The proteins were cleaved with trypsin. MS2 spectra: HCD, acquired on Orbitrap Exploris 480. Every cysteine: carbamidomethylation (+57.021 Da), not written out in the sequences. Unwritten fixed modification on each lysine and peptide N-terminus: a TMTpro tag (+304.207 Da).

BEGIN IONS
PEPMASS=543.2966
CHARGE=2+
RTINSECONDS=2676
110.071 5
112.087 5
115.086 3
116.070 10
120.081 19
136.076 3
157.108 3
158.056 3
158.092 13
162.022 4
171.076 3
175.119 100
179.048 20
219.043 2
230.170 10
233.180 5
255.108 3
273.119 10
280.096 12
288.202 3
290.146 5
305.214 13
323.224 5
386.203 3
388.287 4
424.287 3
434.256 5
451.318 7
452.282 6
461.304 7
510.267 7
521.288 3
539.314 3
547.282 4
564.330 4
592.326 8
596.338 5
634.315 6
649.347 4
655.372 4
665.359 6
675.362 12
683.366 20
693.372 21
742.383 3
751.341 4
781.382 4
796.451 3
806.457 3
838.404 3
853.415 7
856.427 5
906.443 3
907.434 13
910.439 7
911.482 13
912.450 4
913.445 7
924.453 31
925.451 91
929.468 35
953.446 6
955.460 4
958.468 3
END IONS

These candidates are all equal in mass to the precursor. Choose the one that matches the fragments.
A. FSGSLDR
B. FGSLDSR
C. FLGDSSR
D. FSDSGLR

A
Matched fragment ions of the b and y series: 10 for A, 5 for B, 4 for C and 7 for D.

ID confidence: near certain, 99%
Peaks accounted for: 175.119 -> y1, 290.146 -> y2, 547.282 -> y5, 634.315 -> y6, 452.282 -> b1, 539.314 -> b2, 596.338 -> b3, 683.366 -> b4, 796.451 -> b5, 911.482 -> b6, 157.108 -> y1-H2O, 158.092 -> y1-NH3, 273.119 -> y2-NH3, 386.203 -> y3-NH3, 665.359 -> b4-H2O, 424.287 -> a1, 655.372 -> a4, 112.087 -> imm R-NH3, 120.081 -> imm F, 305.214 -> tag ion